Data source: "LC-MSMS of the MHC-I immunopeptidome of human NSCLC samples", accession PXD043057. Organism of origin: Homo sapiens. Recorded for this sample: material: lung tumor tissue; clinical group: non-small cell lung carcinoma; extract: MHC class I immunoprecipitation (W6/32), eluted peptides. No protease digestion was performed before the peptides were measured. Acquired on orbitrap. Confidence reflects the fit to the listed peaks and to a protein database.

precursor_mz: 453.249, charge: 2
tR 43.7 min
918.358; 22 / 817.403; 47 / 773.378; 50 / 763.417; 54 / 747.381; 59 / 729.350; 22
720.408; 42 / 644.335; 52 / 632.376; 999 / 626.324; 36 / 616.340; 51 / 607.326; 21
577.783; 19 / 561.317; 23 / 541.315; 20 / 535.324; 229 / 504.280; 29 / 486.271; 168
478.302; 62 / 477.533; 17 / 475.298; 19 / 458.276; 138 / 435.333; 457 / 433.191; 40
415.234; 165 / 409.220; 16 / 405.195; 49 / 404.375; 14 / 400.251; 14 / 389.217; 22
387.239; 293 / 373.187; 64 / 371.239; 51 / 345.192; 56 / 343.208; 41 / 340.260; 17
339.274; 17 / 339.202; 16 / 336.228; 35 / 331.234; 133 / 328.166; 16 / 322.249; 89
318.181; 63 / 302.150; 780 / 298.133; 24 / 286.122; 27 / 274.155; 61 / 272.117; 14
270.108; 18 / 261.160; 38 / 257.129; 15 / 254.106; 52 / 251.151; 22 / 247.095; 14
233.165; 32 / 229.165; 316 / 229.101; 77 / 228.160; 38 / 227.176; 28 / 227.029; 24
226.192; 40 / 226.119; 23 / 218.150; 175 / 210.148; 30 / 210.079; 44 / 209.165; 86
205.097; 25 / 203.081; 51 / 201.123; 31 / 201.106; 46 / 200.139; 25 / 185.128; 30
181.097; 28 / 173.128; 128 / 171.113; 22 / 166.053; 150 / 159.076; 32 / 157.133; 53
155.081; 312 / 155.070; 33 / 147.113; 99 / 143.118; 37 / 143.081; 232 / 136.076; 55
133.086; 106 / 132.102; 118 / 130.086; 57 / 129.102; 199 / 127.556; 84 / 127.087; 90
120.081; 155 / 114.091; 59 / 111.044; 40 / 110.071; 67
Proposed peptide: AAMPGFIAK
ID confidence: high
Formula: C42H68N10O10S | Calculated mass: 904.4841 Da | Bond coverage: 7 of 8 | Protein match: DNA polymerase kappa (POLK, Q9UBT6) | Location: 150-158 | Taxon: Homo sapiens
Peak assignments: 120.081 -> immonium F | 129.102 -> y1-H2O | 130.086 -> y1-NH3 | 143.081 -> b2 | 147.113 -> y1 | 200.139 -> y2-H2O | 201.123 -> y2-NH3 | 218.150 -> y2 | 286.122 -> int MPG | 302.150 -> int PGF | 318.181 -> int GFI | 331.234 -> y3 | 389.217 -> int GFIA | 409.220 -> y8-NH3++ | 415.234 -> int PGFI | 433.191 -> int MPGF | 478.302 -> y4 | 486.271 -> int PGFIA | 535.324 -> y5 | 632.376 -> y6 | 763.417 -> y7